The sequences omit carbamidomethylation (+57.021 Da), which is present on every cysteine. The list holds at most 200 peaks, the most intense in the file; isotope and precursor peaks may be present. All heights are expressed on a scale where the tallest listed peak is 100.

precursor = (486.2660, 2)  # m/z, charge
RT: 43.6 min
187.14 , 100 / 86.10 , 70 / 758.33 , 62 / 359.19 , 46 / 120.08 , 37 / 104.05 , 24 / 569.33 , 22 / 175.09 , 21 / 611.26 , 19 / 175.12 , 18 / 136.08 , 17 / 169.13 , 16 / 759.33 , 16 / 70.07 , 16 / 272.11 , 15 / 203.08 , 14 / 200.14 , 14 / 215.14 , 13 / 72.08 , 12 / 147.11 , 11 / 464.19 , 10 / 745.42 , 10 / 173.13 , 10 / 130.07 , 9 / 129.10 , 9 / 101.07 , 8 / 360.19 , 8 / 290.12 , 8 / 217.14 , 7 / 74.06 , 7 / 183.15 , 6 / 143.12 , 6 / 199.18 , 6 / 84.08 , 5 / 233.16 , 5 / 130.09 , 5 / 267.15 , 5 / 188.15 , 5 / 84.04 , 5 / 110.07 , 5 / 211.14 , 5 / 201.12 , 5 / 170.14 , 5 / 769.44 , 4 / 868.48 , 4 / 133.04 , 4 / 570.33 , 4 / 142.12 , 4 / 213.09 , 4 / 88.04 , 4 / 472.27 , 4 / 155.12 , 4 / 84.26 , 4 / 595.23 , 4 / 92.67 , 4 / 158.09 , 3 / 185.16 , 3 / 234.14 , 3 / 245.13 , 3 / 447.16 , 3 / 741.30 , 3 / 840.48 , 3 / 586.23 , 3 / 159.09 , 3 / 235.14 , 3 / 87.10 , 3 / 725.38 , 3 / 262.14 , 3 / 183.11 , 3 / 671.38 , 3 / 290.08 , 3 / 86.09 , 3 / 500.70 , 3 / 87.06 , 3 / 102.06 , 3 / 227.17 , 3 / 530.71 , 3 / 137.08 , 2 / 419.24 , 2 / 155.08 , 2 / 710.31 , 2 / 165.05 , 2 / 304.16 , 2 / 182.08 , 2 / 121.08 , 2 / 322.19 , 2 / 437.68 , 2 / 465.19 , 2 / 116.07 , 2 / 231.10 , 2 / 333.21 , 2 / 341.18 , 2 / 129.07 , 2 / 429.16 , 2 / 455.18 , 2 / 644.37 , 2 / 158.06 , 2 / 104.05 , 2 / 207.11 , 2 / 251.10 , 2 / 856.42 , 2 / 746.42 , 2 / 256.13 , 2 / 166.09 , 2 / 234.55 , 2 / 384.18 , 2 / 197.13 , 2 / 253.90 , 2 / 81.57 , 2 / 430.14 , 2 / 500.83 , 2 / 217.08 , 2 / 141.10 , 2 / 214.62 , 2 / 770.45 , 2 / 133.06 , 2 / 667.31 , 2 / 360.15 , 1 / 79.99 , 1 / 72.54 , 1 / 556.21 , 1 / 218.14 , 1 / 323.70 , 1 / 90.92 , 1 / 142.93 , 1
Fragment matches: 147.11 (y1), 262.14 (y2), 359.19 (y3), 472.27 (y4), 569.33 (y5), 769.44 (y7), 840.48 (y8), 203.08 (b2), 290.12 (b3), 129.10 (y1-18), 130.09 (y1-17), 341.18 (y3-18), 272.11 (b3-18), 175.09 (a2), 70.07 (immonium P), 84.08 (immonium K-17), 86.10 (immonium L/I), 88.04 (immonium D), 104.05 (immonium M), 87.10 (immonium L/I isotope), 360.19 (y3 isotope), 570.33 (y5 isotope), 770.45 (y7 isotope)
Suggested sequence: MASIPLPDK
P(correct): 0.99
Monoisotopic mass: 970.5158 Da
Precursor error: +1.7 ppm
Cleavages seen: 8 of 8
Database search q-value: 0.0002
Precursor neutral mass: 970.517 Da
Peptide ends: one end was not made by the enzyme
Residues whose order the peaks leave open: none

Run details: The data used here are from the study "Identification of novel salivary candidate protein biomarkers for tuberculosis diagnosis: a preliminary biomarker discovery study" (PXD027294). The material is from Homo sapiens. Experimental condition: material: saliva. The protease here was trypsin. Note that the data were acquired on Q Exactive with HCD fragmentation.